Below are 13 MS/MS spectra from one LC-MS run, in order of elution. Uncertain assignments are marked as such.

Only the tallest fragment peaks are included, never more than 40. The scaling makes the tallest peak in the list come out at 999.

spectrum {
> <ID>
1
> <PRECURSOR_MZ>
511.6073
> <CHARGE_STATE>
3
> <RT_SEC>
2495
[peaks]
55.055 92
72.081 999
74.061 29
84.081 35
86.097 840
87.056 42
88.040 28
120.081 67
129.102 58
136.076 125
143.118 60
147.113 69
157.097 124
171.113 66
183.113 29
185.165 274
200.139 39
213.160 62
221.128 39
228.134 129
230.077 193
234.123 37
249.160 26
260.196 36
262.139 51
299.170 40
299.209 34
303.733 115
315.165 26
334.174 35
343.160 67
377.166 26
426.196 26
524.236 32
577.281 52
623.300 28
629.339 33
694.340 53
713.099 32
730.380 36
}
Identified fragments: 147.113 -> y1 +K, 74.061 -> y1^2, 262.139 -> y2 +D, 629.339 -> y6, 730.380 -> y7 +T, 213.160 -> b2 +VL, 129.102 -> y1-H2O, 185.165 -> a2, 200.139 -> internal-NI-CO, 228.134 -> internal-NI, 230.077 -> internal-DN, 343.160 -> internal-LDN, 72.081 -> immonium V, 84.081 -> immonium K-NH3, 86.097 -> immonium L/I, 87.056 -> immonium N, 88.040 -> immonium D, 120.081 -> immonium F
Putative IDs:
1. VLDNITFTGRPGDK | 90%

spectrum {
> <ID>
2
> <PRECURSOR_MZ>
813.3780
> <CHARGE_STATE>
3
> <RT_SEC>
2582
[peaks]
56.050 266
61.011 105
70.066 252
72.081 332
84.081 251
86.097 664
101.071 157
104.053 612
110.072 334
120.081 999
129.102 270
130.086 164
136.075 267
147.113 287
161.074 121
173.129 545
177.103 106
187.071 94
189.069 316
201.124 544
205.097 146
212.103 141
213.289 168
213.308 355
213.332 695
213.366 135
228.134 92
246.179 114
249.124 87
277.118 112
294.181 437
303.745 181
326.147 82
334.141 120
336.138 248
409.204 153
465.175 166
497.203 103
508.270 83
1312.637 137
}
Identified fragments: 147.113 -> y1 +K, 294.181 -> y2 +F, 409.204 -> y3 +D, 508.270 -> y4 +V, 189.069 -> b2 +MG, 336.138 -> b3 +F, 465.175 -> b4 +E, 129.102 -> y1-H2O, 130.086 -> y1-NH3, 1312.637 -> y12-NH3, 161.074 -> a2, 177.103 -> internal-GF-CO, 205.097 -> internal-GF, 249.124 -> internal-FE-CO, 277.118 -> internal-FE, 334.141 -> internal-GFE, 72.081 -> immonium V, 84.081 -> immonium K-NH3, 101.071 -> immonium Q, 104.053 -> immonium M, 110.072 -> immonium H, 120.081 -> immonium F
Putative IDs:
1. MGFEVEAAHHEVAAGQHEVDFK | 90%

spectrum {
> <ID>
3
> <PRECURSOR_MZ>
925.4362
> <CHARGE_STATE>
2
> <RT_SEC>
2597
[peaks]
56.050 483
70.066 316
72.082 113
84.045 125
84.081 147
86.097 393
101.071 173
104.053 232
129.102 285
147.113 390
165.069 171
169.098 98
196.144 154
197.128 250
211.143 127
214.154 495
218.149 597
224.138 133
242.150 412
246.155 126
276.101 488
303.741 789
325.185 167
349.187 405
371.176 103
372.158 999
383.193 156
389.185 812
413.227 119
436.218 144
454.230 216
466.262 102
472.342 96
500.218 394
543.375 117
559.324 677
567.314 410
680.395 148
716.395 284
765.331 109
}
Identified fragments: 147.113 -> y1 +K, 218.149 -> y2 +A, 349.187 -> y3 +M, 559.324 -> y5 +PL, 242.150 -> b2 +QL, 389.185 -> b3 +M[Oxidation], 129.102 -> y1-H2O, 224.138 -> b2-H2O, 325.185 -> b3-CH4SO, 371.176 -> b3-H2O, 372.158 -> b3-NH3, 500.218 -> b4-NH3, 101.071 -> a1, 214.154 -> a2, 211.143 -> internal-PL, 276.101 -> internal-M[Oxidation]Q, 70.066 -> immonium P, 84.045 -> immonium E-H2O, 84.081 -> immonium K-NH3, 86.097 -> immonium L/I, 104.053 -> immonium M
Putative IDs:
1. QLM[Oxidation]QLSNDSEEPLMAK | 90%

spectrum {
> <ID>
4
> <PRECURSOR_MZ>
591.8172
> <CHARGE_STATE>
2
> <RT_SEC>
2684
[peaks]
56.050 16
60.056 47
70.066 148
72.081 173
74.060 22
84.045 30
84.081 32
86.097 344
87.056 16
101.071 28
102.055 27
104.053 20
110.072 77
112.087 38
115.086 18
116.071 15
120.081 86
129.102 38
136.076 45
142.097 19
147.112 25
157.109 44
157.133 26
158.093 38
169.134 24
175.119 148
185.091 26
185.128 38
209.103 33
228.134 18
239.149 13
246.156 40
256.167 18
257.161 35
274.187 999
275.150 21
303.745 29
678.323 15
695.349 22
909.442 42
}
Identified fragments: 175.119 -> y1 +R, 274.187 -> y2 +V, 695.349 -> b5, 909.442 -> b7 +VD, 157.109 -> y1-H2O, 158.093 -> y1-NH3, 257.161 -> y2-NH3, 275.150 -> b4-NH3^2, 678.323 -> b5-NH3, 72.081 -> immonium V, 84.045 -> immonium E-H2O, 102.055 -> immonium E, 112.087 -> immonium R-NH3, 120.081 -> immonium F, 136.076 -> immonium Y
Putative IDs:
1. RYVFEVDVR | 90%

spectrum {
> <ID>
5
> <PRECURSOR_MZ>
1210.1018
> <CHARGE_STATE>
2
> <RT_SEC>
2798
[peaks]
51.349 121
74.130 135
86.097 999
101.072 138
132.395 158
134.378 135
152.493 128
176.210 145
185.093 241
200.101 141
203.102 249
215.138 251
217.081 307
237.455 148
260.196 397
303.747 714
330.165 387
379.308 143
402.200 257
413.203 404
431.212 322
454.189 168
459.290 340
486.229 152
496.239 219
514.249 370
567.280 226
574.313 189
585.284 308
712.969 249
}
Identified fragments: 260.196 -> y2 +LK, 459.290 -> y4 +AQ, 574.313 -> y5 +D, 217.081 -> b2 +TD, 330.165 -> b3 +I, 431.212 -> b4 +T, 413.203 -> b4-H2O, 514.249 -> b5-H2O, 585.284 -> b6-H2O, 185.093 -> internal-TT-H2O, 200.101 -> internal-AQ, 203.102 -> internal-TT, 215.138 -> internal-IT, 402.200 -> internal-TTAQ, 86.097 -> immonium L/I, 101.072 -> immonium Q
Putative IDs:
1. TDITTAQNAGTATIAQDATDAQLK | 90%

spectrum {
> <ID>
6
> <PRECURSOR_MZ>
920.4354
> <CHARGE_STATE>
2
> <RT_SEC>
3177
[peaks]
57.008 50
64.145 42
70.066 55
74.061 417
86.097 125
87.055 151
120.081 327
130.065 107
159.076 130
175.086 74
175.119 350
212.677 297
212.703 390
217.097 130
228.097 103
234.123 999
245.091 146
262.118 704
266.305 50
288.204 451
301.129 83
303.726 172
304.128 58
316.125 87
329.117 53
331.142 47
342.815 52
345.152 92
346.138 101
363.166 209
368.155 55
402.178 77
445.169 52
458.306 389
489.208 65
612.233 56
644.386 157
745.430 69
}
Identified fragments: 175.119 -> y1 +R, 288.204 -> y2 +L, 458.306 -> y4 +GI, 644.386 -> y5 +W, 745.430 -> y6 +T, 262.118 -> b2 +NF, 363.166 -> b3 +T, 245.091 -> b2-NH3, 345.152 -> b3-H2O, 346.138 -> b3-NH3, 402.178 -> b4-H2O, 489.208 -> b5-H2O, 87.055 -> a1, 234.123 -> a2, 159.076 -> internal-TG, 316.125 -> internal-NNS, 74.061 -> immonium T, 86.097 -> immonium L/I, 120.081 -> immonium F
Putative IDs:
1. NFTGSSADNNSTWGILR | 90%

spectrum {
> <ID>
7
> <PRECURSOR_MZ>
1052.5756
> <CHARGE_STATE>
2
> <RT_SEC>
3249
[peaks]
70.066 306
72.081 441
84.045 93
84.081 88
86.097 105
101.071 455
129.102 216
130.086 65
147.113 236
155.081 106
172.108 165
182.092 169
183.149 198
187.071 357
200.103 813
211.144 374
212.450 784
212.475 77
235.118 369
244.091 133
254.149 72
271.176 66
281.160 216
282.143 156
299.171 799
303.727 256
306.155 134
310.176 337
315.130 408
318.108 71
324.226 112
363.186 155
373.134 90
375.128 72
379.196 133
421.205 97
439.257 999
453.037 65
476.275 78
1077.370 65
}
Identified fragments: 147.113 -> y1 +K, 310.176 -> y2 +Y, 200.103 -> b2 +QA, 299.171 -> b3 +V, 129.102 -> y1-H2O, 130.086 -> y1-NH3, 421.205 -> y3-H2O, 182.092 -> b2-H2O, 281.160 -> b3-H2O, 282.143 -> b3-NH3, 379.196 -> b4-NH3, 101.071 -> a1, 172.108 -> a2, 271.176 -> a3, 183.149 -> internal-PL-CO, 211.144 -> internal-PL, 235.118 -> internal-PH, 306.155 -> internal-PHA, 324.226 -> internal-PLL, 439.257 -> internal-PLLD, 70.066 -> immonium P, 72.081 -> immonium V, 84.045 -> immonium E-H2O, 84.081 -> immonium K-NH3, 86.097 -> immonium L/I
Putative IDs:
1. QAVPLLDPHAPIVGTGVEYK | 60%
2. another sequence or form | 40%

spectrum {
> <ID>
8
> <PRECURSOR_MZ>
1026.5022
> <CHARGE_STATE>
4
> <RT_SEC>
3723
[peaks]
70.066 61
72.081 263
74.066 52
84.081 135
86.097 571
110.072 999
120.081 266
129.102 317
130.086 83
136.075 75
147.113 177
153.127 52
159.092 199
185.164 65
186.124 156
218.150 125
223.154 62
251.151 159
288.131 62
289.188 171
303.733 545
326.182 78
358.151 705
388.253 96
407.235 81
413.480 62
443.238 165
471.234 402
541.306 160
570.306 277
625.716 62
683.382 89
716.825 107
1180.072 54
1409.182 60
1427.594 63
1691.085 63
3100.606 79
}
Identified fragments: 147.113 -> y1 +K, 218.150 -> y2 +A, 289.188 -> y3 +A, 388.253 -> y4 +V, 358.151 -> b3 +YGH, 471.234 -> b4 +L, 570.306 -> b5 +V, 683.382 -> b6 +I, 129.102 -> y1-H2O, 130.086 -> y1-NH3, 443.238 -> a4, 186.124 -> internal-GK, 223.154 -> internal-HL-CO, 251.151 -> internal-HL, 288.131 -> internal-TW, 70.066 -> immonium P, 72.081 -> immonium V, 84.081 -> immonium K-NH3, 86.097 -> immonium L/I, 110.072 -> immonium H, 120.081 -> immonium F, 136.075 -> immonium Y, 159.092 -> immonium W
Putative IDs:
1. YGHLVIETWLSDEGTGKPGSINHISMNTSDADAAFVAAK | 60%
2. another sequence or form | 40%

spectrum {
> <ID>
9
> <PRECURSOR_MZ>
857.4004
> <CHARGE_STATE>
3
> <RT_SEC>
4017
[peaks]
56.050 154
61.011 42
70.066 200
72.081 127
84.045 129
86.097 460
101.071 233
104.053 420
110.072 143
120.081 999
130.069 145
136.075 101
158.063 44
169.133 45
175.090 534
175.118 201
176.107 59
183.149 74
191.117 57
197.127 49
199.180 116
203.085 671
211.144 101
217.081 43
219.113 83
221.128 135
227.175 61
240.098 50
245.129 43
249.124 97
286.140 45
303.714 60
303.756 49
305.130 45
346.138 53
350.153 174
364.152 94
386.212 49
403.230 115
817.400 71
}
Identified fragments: 175.118 -> y1 +R, 403.230 -> y3 +LD, 817.400 -> y7, 203.085 -> b2 +MA, 350.153 -> b3 +F, 175.090 -> a2, 183.149 -> internal-IP-CO, 191.117 -> internal-AF-CO, 211.144 -> internal-IP, 217.081 -> internal-TD, 219.113 -> internal-AF, 221.128 -> internal-FT-CO, 249.124 -> internal-FT, 346.138 -> internal-FTD-H2O, 364.152 -> internal-FTD, 70.066 -> immonium P, 72.081 -> immonium V, 84.045 -> immonium Q-NH3, 86.097 -> immonium L/I, 101.071 -> immonium Q, 104.053 -> immonium M, 110.072 -> immonium H, 120.081 -> immonium F, 136.075 -> immonium Y
Putative IDs:
1. MAFTDYFDDIQHVGIPTTDLDR | 60%
2. another sequence or form | 40%

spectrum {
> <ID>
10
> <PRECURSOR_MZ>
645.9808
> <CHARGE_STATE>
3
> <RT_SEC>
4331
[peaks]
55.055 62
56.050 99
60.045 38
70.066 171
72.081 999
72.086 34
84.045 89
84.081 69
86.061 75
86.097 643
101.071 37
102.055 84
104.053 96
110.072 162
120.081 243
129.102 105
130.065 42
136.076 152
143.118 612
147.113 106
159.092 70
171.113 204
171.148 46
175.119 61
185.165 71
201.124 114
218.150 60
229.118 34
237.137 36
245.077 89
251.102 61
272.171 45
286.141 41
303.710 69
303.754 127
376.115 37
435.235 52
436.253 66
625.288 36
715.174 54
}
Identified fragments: 147.113 -> y1 +K, 218.150 -> y2 +A, 436.253 -> y4 +AF, 171.113 -> b2 +AV, 286.141 -> b3 +D, 129.102 -> y1-H2O, 201.124 -> y2-NH3, 143.118 -> a2, 237.137 -> internal-VH, 245.077 -> internal-DE, 376.115 -> internal-DEM, 60.045 -> immonium S, 72.081 -> immonium V, 84.045 -> immonium E-H2O, 84.081 -> immonium K-NH3, 101.071 -> immonium Q, 102.055 -> immonium E, 104.053 -> immonium M, 110.072 -> immonium H, 120.081 -> immonium F
Putative IDs:
1. AVDEMVHQSFDAAVAFAK | 90%

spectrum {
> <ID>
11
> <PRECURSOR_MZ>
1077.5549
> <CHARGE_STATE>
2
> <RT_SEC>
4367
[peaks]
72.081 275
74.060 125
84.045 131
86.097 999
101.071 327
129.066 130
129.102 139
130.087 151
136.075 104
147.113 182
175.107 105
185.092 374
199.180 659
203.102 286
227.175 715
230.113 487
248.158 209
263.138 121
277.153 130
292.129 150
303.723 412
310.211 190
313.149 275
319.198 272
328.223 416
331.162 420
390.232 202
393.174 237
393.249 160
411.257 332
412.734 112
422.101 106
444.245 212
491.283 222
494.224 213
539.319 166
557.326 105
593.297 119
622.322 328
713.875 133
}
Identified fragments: 147.113 -> y1 +K, 248.158 -> y2 +T, 319.198 -> y3 +A, 390.232 -> y4 +A, 491.283 -> y5 +T, 622.322 -> y6 +M, 227.175 -> b2 +LI, 328.223 -> b3 +T, 557.326 -> b5 +TQ, 129.102 -> y1-H2O, 130.087 -> y1-NH3, 310.211 -> b3-H2O, 411.257 -> b4-H2O, 539.319 -> b5-H2O, 199.180 -> a2, 175.107 -> internal-TT-CO, 185.092 -> internal-TT-H2O, 203.102 -> internal-TT, 230.113 -> internal-TQ, 263.138 -> internal-YV, 292.129 -> internal-QY, 313.149 -> internal-TTQ-H2O, 331.162 -> internal-TTQ, 393.174 -> internal-TQY, 444.245 -> internal-ITTQ, 494.224 -> internal-TTQY, 72.081 -> immonium V, 74.060 -> immonium T, 84.045 -> immonium E-H2O, 86.097 -> immonium L/I, 101.071 -> immonium Q, 136.075 -> immonium Y
Putative IDs:
1. LITTQYVGEEIDAVMTAATK | 90%

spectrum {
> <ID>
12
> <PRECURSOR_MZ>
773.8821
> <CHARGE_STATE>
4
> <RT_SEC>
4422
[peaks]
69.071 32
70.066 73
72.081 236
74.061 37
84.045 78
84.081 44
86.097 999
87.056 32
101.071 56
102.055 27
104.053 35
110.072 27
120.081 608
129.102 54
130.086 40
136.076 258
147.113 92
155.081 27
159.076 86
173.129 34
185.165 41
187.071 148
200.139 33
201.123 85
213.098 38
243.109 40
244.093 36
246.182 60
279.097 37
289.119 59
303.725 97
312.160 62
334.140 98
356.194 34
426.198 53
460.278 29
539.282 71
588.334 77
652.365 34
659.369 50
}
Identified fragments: 147.113 -> y1 +K, 74.061 -> y1^2, 246.182 -> y2 +V, 173.129 -> y3^2 +V, 460.278 -> y4 +D, 588.334 -> y6 +GA, 659.369 -> y7 +A, 187.071 -> b2 +DA, 334.140 -> b3 +F, 129.102 -> y1-H2O, 130.086 -> y1-NH3, 159.076 -> a2, 243.109 -> internal-AGN, 244.093 -> internal-DAG, 279.097 -> internal-YD, 356.194 -> internal-IAGN, 426.198 -> internal-PDVN, 539.282 -> internal-PDVNI, 652.365 -> internal-PDVNII, 70.066 -> immonium P, 72.081 -> immonium V, 84.045 -> immonium E-H2O, 84.081 -> immonium K-NH3, 86.097 -> immonium L/I, 87.056 -> immonium N, 102.055 -> immonium E, 120.081 -> immonium F, 136.076 -> immonium Y
Putative IDs:
1. DAFPDVNIIAGNIATEGAASDLYDAGADVVK | 90%

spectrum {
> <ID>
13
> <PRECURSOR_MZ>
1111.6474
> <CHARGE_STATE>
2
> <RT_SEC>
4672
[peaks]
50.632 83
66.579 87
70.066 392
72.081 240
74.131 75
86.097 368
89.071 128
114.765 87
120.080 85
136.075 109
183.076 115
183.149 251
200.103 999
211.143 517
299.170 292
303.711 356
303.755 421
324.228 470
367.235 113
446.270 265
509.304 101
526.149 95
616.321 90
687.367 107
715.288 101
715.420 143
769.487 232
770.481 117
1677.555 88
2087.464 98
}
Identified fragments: 446.270 -> y4, 769.487 -> y7 +PII, 200.103 -> b2 +AQ, 299.170 -> b3 +V, 509.304 -> b5 +PL, 183.076 -> b2-NH3, 183.149 -> internal-PL-CO, 211.143 -> internal-PL, 324.228 -> internal-PLL, 687.367 -> internal-PLLYEA, 70.066 -> immonium P, 72.081 -> immonium V, 86.097 -> immonium L/I, 136.075 -> immonium Y
Putative IDs:
1. AQVPLLYEAAVAGGIPIIGTLR | 60%
2. another sequence or form | 40%

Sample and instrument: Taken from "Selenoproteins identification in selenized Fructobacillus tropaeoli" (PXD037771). The analysed material came from Fructobacillus tropaeoli. Conditions of this sample: strain: CRL 2034; material: cell-free extract; medium: MRSf; time: 24 h growth; extract: size-exclusion chromatography selenium peak fraction, trypsin digest. The peptides come from proteins digested with trypsin. Spectra were recorded on Q Exactive HF using HCD fragmentation.